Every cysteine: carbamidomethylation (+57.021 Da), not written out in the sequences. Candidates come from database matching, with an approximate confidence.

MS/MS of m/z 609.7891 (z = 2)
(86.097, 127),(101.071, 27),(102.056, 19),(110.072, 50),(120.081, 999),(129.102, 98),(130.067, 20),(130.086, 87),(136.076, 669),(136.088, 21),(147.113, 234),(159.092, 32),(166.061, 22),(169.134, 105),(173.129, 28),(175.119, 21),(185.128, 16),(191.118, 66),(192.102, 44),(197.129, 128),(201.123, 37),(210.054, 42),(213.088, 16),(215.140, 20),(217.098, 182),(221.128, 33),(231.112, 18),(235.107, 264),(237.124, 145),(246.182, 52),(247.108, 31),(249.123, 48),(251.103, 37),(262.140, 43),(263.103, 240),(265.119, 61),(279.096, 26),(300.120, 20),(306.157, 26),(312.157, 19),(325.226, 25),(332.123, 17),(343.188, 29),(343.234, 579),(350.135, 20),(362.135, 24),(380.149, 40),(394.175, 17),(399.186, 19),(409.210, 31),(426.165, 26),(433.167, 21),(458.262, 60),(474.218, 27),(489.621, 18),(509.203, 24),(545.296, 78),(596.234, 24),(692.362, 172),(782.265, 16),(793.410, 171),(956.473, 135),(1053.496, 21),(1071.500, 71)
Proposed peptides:
1. FDYTFSDPVK (prob. 99%)
Elemental formula: C58H79N11O18; Monoisotopic mass: 1217.5605 Da; Explained intensity: 81%; Backbone bonds with an ion: 9 of 9; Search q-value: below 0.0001; Source protein: CUB-like domain-containing protein (dct-17, O02360); Measured neutral mass: 1217.564 Da
Explained peaks:
120.081: immonium F
129.102: y1-H2O
130.086: y1-NH3
136.076: immonium Y
147.113: y1
169.134: internal-PV-CO
197.129: internal-PV
213.088: internal-DP
221.128: internal-TF-CO
231.112: internal-TF-H2O
235.107: a2
237.124: internal-YT-CO
246.182: y2
247.108: internal-YT-H2O
249.123: internal-TF
251.103: internal-DY-CO
263.103: b2
265.119: internal-YT
279.096: internal-DY
300.120: internal-SDP
312.157: internal-DPV
325.226: y3-H2O
332.123: internal-FSD-H2O
343.234: y3
350.135: internal-FSD
399.186: internal-SDPV
426.165: b3
458.262: y4
509.203: b4-H2O
545.296: y5
692.362: y6
793.410: y7
956.473: y8
1053.496: y9-H2O
1071.500: y9

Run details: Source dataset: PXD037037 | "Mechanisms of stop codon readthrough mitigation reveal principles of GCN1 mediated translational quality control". The study covers Caenorhabditis elegans and Homo sapiens. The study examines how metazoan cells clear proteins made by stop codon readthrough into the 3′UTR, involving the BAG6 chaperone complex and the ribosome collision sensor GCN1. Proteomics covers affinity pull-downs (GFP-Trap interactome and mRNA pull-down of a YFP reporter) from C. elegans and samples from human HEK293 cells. Proteolysis: trypsin. How were the spectra acquired? On Q Exactive HF, using HCD.